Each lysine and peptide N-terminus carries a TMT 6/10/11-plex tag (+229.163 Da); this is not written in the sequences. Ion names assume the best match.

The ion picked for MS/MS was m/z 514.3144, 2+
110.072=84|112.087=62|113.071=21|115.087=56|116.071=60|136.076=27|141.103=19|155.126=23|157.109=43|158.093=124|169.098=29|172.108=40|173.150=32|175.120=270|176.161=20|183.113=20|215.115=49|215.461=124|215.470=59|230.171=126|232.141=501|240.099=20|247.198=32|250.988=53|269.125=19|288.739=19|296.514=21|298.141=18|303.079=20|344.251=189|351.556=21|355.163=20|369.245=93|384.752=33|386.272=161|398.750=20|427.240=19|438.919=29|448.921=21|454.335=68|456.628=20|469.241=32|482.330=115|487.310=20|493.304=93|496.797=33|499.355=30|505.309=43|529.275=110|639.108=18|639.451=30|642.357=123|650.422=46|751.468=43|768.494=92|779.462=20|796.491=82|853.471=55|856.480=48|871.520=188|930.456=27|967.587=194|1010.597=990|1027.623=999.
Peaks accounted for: 112.087 immonium R-NH3, 157.109 y1-H2O+, 158.093 y1-NH3+, 175.120 y1+, 215.115 y2-NH3+, 230.171 tag ion, 232.141 y2+, 298.141 int(PAE), 355.163 int(PAEG), 386.272 b1+, 398.750 b5++, 482.330 b2-NH3+, 499.355 b2+, 505.309 precursor-H2O++, 529.275 y5+, 642.357 y6+, 650.422 b4-NH3+, 768.494 a5+, 779.462 b5-NH3+, 796.491 b5+, 1027.623 precursor+
Proposed peptides:
  RIPAEGR | 80%
  anything else | 20%
Precursor neutral mass: 1026.614 Da

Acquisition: The sample was obtained from Homo sapiens. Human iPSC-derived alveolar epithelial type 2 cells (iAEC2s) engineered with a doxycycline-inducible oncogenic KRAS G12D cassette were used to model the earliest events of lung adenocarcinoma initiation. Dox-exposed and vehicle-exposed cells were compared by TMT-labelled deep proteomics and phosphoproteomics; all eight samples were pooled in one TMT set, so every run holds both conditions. Conditions of this sample: strain: iPSC line with NKX2-1 GFP and SFTPC tdTomato reporters; material: iPSC-derived alveolar epithelial type 2 cells; genotype: doxycycline-inducible KRAS G12D in AAVS1; extract: whole proteome; tmt mix: doxycycline vs vehicle. Proteins were cut into peptides with trypsin. The mass spectrometer was Q Exactive HF-X. Charge deconvolution was applied to those fragments whose charge was readable.